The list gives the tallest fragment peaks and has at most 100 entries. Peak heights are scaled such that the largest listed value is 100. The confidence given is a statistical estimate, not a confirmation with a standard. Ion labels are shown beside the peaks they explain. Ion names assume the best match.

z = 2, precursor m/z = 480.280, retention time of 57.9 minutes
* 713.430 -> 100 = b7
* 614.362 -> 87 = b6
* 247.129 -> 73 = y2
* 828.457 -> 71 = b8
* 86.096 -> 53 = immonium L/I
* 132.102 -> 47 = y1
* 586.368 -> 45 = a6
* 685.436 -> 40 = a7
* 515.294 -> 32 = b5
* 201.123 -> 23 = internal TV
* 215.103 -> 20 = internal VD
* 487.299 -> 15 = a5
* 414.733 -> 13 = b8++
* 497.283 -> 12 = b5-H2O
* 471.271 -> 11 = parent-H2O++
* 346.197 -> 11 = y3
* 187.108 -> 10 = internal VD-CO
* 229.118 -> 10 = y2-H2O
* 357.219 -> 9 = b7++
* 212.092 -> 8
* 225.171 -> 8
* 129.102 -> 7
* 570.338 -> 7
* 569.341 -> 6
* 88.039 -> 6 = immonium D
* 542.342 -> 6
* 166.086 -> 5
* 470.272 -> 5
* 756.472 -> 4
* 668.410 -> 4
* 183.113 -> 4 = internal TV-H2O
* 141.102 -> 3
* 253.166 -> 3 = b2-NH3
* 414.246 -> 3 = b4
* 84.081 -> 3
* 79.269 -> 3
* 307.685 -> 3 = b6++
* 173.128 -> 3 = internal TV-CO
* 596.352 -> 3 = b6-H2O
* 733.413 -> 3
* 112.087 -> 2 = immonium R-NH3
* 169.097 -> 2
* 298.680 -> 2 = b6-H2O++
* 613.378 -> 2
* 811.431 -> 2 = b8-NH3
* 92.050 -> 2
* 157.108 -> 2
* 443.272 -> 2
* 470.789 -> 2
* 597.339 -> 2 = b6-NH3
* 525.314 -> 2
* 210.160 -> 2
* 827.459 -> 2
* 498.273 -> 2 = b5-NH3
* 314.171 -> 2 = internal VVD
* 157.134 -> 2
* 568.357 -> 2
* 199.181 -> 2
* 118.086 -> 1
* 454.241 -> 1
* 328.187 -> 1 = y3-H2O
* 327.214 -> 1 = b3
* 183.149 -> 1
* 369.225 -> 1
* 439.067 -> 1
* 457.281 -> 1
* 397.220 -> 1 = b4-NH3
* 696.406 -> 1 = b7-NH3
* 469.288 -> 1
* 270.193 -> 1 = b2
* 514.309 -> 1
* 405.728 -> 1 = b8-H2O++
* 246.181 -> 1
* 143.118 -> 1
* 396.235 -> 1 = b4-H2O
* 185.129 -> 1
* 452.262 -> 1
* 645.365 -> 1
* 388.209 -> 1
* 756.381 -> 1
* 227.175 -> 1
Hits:
1. RLGSTVVDL [very high]
PTMs: none
Formula: C41H74N12O14
Theoretical neutral mass: 958.5447 Da
Matched intensity: 86%
Backbone bonds with an ion: 7 of 8
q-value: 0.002
From protein: Threonylcarbamoyl-AMP synthase (YRDC, Q86U90)
Protein positions: 235-243
Taxon: Homo sapiens

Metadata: The sample was sourced from Homo sapiens. Sample details: run type: fraction series; strain: SK-N-MC expressing HLA-A*02:01; material: cells; health: Ewing sarcoma; treatment: interferon gamma; dose: 100 IU/mL; time: 24 h; extract: HLA class I peptides (bb7.2 immunoprecipitation); fraction: 10. Digestion protocol: none (no protease). Setup: Orbitrap Fusion, HCD.